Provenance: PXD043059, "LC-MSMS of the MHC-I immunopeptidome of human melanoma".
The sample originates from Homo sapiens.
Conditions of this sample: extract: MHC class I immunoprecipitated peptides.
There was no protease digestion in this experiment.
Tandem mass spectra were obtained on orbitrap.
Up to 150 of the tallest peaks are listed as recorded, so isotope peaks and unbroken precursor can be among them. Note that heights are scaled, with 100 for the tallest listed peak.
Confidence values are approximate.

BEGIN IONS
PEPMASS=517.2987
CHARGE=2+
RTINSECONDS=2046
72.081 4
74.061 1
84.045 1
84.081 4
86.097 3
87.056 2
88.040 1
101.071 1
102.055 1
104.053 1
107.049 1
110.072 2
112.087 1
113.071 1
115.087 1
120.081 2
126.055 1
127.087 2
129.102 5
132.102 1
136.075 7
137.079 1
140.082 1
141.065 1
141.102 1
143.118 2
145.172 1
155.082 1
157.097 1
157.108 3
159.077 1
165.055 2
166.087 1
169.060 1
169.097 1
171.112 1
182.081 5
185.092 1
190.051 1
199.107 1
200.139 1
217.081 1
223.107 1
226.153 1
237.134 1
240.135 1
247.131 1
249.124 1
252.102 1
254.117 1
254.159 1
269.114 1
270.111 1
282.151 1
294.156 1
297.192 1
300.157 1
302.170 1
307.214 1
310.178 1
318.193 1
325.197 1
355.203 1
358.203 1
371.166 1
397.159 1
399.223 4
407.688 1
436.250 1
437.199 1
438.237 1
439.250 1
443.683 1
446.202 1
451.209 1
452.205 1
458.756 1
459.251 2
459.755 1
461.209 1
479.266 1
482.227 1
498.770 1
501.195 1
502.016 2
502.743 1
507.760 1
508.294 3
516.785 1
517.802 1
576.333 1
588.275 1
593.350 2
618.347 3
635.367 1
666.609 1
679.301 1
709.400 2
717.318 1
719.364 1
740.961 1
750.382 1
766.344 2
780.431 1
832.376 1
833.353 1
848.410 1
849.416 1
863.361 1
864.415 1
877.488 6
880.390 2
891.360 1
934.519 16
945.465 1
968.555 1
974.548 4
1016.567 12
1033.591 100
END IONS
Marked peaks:
- 72.081: V immonium
- 112.087: R-NH3 immonium
- 237.134: b2-NH3
- 254.159: b2
- 302.170: y3
- 318.193: b6^2
- 325.197: b3
- 355.203: y7^2
- 358.203: b7-NH3^2
- 399.223: y4
- 439.250: y9^2
- 458.756: b9^2
- 479.266: b5
- 508.294: precursor-H2O^2
- 618.347: b6-NH3
- 635.367: b6
- 709.400: y7
- 780.431: y8
- 877.488: y9
- 1033.591: precursor
ID: RPAPGRPPSV
Confidence: probable, 90%
Not ruled out: none close
Elemental formula: C45H76N16O12 | Calculated monoisotopic mass: 1032.5829 Da | Mass error: -0.0 ppm | Intensity explained: 52% | Backbone bonds with an ion: 7 of 9 | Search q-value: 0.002 | Protein: Alpha-1,3-mannosyl-glycoprotein 2-beta-N-acetylglucosaminyltransferase (MGAT1, P26572) | Position in protein: 31-40 | Neutral mass: 1032.583 Da | Residues whose order the peaks leave open: P4-G5, P8-S9